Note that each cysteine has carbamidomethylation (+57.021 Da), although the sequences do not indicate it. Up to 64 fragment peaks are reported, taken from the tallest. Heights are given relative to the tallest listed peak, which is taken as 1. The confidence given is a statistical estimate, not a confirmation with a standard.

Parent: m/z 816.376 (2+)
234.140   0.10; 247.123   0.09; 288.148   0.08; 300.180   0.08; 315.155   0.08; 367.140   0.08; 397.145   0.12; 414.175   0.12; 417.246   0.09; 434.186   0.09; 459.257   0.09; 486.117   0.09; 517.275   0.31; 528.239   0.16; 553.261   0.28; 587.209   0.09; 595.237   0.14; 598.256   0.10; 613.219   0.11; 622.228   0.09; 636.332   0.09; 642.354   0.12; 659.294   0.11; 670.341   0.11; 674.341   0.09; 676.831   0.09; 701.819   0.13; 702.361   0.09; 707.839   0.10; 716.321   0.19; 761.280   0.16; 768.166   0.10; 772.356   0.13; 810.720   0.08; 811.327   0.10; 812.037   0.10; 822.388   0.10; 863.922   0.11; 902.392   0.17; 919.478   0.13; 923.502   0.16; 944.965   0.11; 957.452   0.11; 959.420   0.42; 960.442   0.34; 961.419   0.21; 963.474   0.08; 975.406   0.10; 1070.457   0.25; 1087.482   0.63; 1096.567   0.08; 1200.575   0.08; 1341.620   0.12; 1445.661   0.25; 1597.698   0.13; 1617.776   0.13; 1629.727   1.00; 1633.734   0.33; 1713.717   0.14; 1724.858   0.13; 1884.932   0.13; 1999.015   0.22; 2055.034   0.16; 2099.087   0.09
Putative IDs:
* WSSAIQGWYNEYK [almost certain]
Share of listed intensity explained: 25%
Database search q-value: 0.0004
Protein's organism: Mus musculus
Precursor neutral mass: 1630.737 Da
Specificity: one end was not made by the enzyme
Interpreted peaks: {"y4+": 553.261, "y5+": 716.321, "y6+": 902.392, "y7+": 959.420, "y8+": 1087.482, "y9+": 1200.575, "y12+": 1445.661, "y8-NH3+": 1070.457, "y11-NH3+": 1341.620, "b4-H2O+": 414.175}

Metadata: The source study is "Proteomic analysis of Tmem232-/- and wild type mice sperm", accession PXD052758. The sample under study is from Mus musculus. Recorded for this sample: material: sperm from caudal epididymis; time: 8 weeks old; multiplexed genotypes: Tmem232 knockout and wild type. The sample was digested using trypsin. For these measurements the instrument was timsTOF Pro. The peak lists were processed by MaxQuant, which moves fragments of known charge to their 1+ m/z.